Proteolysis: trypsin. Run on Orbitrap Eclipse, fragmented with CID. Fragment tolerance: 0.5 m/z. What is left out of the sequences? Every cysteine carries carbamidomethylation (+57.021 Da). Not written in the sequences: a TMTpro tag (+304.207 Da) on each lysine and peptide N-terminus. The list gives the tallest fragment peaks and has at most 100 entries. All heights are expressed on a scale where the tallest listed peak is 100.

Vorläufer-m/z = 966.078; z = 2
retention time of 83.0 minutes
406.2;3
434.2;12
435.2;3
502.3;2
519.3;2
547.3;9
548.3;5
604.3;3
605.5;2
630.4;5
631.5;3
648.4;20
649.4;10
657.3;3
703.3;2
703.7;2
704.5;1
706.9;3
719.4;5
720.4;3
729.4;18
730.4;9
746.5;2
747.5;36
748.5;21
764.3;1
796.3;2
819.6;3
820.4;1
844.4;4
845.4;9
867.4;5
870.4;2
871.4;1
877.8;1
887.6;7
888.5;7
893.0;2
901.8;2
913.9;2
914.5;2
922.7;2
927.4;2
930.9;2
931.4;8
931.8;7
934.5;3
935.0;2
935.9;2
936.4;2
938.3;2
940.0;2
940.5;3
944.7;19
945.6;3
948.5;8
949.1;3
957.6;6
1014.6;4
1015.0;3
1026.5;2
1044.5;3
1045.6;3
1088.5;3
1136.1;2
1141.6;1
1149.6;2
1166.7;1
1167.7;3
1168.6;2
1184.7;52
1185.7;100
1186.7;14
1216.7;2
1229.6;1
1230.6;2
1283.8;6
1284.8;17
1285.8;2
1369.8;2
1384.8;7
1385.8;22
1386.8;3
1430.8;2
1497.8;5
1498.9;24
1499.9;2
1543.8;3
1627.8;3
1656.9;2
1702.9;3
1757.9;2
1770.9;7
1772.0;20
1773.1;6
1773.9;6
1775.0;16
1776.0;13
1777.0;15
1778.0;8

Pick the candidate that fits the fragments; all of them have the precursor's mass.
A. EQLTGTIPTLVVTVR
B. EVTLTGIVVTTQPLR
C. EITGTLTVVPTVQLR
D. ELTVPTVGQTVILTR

D, ELTVPTVGQTVILTR. Ion types: b and y; matched: 4 for A, 8 for B, 6 for C and 14 for D.

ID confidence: firm, 99%
Matched peaks:
406.2 → a(1)
434.2 → b(1)
435.2 → b(1) 13C
547.3 → b(2)
630.4 → b(3)-H2O
631.5 → b(3)-H2O 13C
648.4 → b(3)
649.4 → b(3) 13C
719.4 → a(4)
729.4 → b(4)-H2O
730.4 → b(4)-H2O 13C
747.5 → b(4)
748.5 → b(4) 13C
844.4 → b(5)
887.6 → y(8)
945.6 → b(6)
1044.5 → b(7)
1167.7 → y(11)-NH3
1168.6 → y(11)-NH3 13C
1184.7 → y(11)
1283.8 → y(12)
1384.8 → y(13)
1497.8 → y(14)